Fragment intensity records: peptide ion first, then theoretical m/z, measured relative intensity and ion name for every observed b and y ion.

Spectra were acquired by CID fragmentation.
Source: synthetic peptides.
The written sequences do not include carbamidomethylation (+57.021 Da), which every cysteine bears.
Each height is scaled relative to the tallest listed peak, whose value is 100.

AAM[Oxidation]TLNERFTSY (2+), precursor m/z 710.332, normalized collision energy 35
269.113	55	y2
290.117	5	b3
370.161	36	y3
391.165	6	b4
401.690	5	y6++
452.221	4	b8++
504.249	26	b5
515.254	2	y8++
517.229	18	y4
525.755	5	b9++
576.279	82	b10++
618.292	15	b6
619.795	100	b11++
639.295	53	y10++
673.330	34	y5
747.334	10	b7
802.373	26	y6
903.435	30	b8
916.416	71	y7
1029.500	13	y8
1050.504	44	b9
1130.548	26	y9
1151.551	82	b10
1238.583	12	b11
1277.583	1	y10

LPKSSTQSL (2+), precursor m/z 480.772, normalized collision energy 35
211.144	6	b2
219.134	30	y2
257.155	1	b5++
307.679	1	b6++
339.239	8	b3
347.193	3	y3
371.708	6	b7++
375.703	2	y7++
415.224	20	b8++
424.230	100	y8++
426.271	3	b4
448.240	5	y4
513.303	5	b5
535.272	1	y5
614.351	8	b6
622.304	6	y6
742.409	50	b7
750.399	21	y7
829.441	13	b8
847.452	25	y8

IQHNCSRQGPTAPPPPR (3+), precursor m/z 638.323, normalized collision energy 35
185.116	1	y3++
233.642	3	y4++
242.150	8	b2
247.130	1	b4++
272.172	2	y2
282.169	13	y5++
317.687	1	y6++
327.145	3	b5++
368.211	3	y7++
369.224	6	y3
370.661	2	b6++
379.209	12	b3
416.737	9	y8++
445.248	5	y9++
448.711	6	b7++
466.277	12	y4
493.252	10	b4
509.277	7	y10++
563.330	88	y5
587.328	14	y11++
589.778	24	b10++
630.844	19	y12++
634.367	2	y6
653.282	7	b5
675.820	85	b12++
710.859	28	y13++
724.347	11	b13++
735.415	8	y7
740.314	7	b6
767.881	100	y14++
772.873	8	b14++
821.399	5	b15++
832.468	11	y8
869.926	5	b16++
889.489	10	y9
896.416	4	b7
1017.548	3	y10
1024.474	4	b8
1081.496	4	b9
1178.548	2	b10
1279.596	1	b11
1350.633	2	b12

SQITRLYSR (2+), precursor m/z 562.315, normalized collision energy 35
175.119	31	y1
216.098	73	b2
262.151	19	y2
329.182	19	b3
347.703	7	y5++
398.227	14	y6++
425.214	35	y3
430.230	9	b4
454.769	22	y7++
475.259	5	b8++
518.799	18	y8++
538.298	100	y4
586.331	33	b5
694.399	6	y5
699.415	23	b6
795.447	11	y6
862.478	45	b7
908.531	6	y7
949.510	46	b8

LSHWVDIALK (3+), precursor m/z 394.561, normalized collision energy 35
147.113	6	y1
166.121	2	y3++
169.595	1	b3++
201.123	14	b2
222.663	4	y4++
260.197	8	y2
262.634	2	b4++
280.176	4	y5++
312.169	9	b5++
329.710	3	y6++
331.234	48	y3
338.182	6	b3
369.682	43	b6++
422.750	5	y7++
426.224	7	b7++
444.318	30	y4
461.743	6	b8++
491.279	12	y8++
518.285	2	b9++
524.262	3	b4
534.795	100	y9++
559.345	52	y5
623.330	8	b5
658.413	5	y6
738.357	15	b6
844.493	6	y7
851.441	2	b7
922.478	5	b8
1035.562	1	b9

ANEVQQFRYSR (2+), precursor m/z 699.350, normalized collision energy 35
262.151	5	y2
315.130	16	b3
414.198	6	b4
425.214	18	y3
428.725	2	y6++
487.246	1	b8++
492.754	5	y7++
542.257	100	b5
542.288	100	y8++
581.315	4	y4
606.810	9	y9++
612.294	1	b10++
663.831	7	y10++
670.315	4	b6
728.384	4	y5
817.384	2	b7
856.442	4	y6
973.485	16	b8
984.501	6	y7
1083.569	1	y8
1136.548	6	b9
1212.612	1	y9
1223.580	24	b10

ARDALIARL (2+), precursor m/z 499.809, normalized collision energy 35
228.146	26	b2
264.150	1	b5++
288.203	7	y2
293.208	1	y5++
320.692	2	b6++
343.172	54	b3
356.211	2	b7++
359.240	24	y3
386.240	8	y7++
414.210	9	b4
434.262	100	b8++
464.290	11	y8++
472.324	39	y4
527.294	17	b5
585.408	21	y5
640.378	58	b6
656.445	69	y6
711.415	34	b7
771.472	77	y7
867.516	9	b8

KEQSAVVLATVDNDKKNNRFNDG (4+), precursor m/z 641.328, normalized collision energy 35
191.066	1	y2
237.121	1	b4++
258.145	2	b2
272.640	1	b5++
305.109	1	y3
322.158	2	y8+++
322.174	2	b6++
371.708	6	b7++
386.203	2	b3
403.199	1	y10+++
418.686	1	y7++
428.250	11	b8++
441.213	5	y11+++
452.178	1	y4
463.769	6	b9++
473.235	1	b4
479.555	1	y12+++
482.733	2	y8++
512.578	4	y13+++
514.293	4	b10++
533.618	1	b15+++
544.273	8	b5
546.781	30	y9++
569.940	10	y15+++
576.316	2	b16+++
604.294	7	y10++
607.634	13	y16+++
608.279	20	y5
614.330	5	b17+++
621.340	1	b12++
643.341	6	b6
652.345	2	b18+++
661.316	11	y11++
673.680	3	y18+++
678.362	1	b13++
697.359	1	y19+++
704.378	1	b19+++
718.829	45	y12++
722.322	1	y6
726.370	5	y20+++
735.875	2	b14++
742.409	51	b7
753.401	1	b20+++
768.363	44	y13++
791.415	2	b21+++
799.923	1	b15++
812.070	12	y22+++
818.887	100	y14++
829.758	1	b22+++
836.365	5	y7
854.406	99	y15++
855.493	48	b8
863.970	3	b16++
910.948	44	y16++
926.531	7	b9
960.482	10	y17++
964.460	1	y8
1027.578	2	b10
1045.535	1	y19++
1089.051	2	y20++
1092.554	2	y9
1126.647	1	b11
1129.598	1	b20++
1153.080	1	y21++
1207.581	1	y10
1217.601	1	y22++
1241.674	1	b12
1321.624	1	y11
1436.651	1	y12
1470.743	1	b14

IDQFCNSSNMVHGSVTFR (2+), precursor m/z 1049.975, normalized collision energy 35
322.187	3	y2
357.177	3	b3
423.235	12	y3
504.245	3	b4
517.266	1	y9++
522.303	5	y4
574.287	3	y10++
609.336	10	y5
661.320	1	y12++
664.276	1	b5
666.357	62	y6
717.300	3	b12++
718.341	2	y13++
778.319	4	b6
789.327	5	b14++
798.356	8	y14++
803.416	100	y7
865.351	3	b7
871.891	9	y15++
889.385	2	b16++
902.484	31	y8
935.920	56	y16++
952.383	5	b8
993.433	10	y17++
1033.525	24	y9
1066.426	1	b9
1147.568	14	y10
1197.466	8	b10
1234.600	18	y11
1296.535	10	b11
1321.632	14	y12
1433.594	37	b12
1435.675	20	y13
1490.615	7	b13
1577.647	5	b14
1595.705	9	y14
1676.716	9	b15
1742.774	1	y15
1777.763	2	b16
1924.832	4	b17

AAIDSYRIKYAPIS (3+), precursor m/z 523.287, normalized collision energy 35
219.134	1	y2
256.166	1	b3
316.187	1	y3
371.193	1	b4
387.224	1	y4
389.198	1	b7++
445.740	1	b8++
458.225	1	b5
474.287	1	y8++
509.788	1	b9++
550.287	1	y5
555.819	1	y9++
591.319	1	b10++
599.335	1	y10++
621.288	1	b6
626.838	4	b11++
656.848	4	y11++
675.364	3	b12++
678.382	1	y6
713.390	16	y12++
731.906	100	b13++
748.909	1	y13++
777.389	1	b7
791.466	1	y7
890.473	1	b8
947.567	1	y8
1018.568	1	b9
1110.631	1	y9

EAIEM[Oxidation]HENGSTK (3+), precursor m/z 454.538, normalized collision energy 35
147.113	1	y1
168.100	1	y3++
196.611	1	y4++
201.087	1	b2
248.160	1	y2
253.632	1	y5++
314.171	1	b3
318.153	1	y6++
335.193	1	y3
364.158	1	b6++
386.683	10	y7++
392.214	1	y4
428.679	1	b7++
460.201	29	y8++
485.700	1	b8++
506.257	5	y5
514.211	1	b9++
524.722	100	y9++
557.727	1	b10++
581.264	8	y10++
590.249	1	b5
608.251	1	b11++
616.782	1	y11++
635.299	1	y6
727.308	1	b6
772.358	1	y7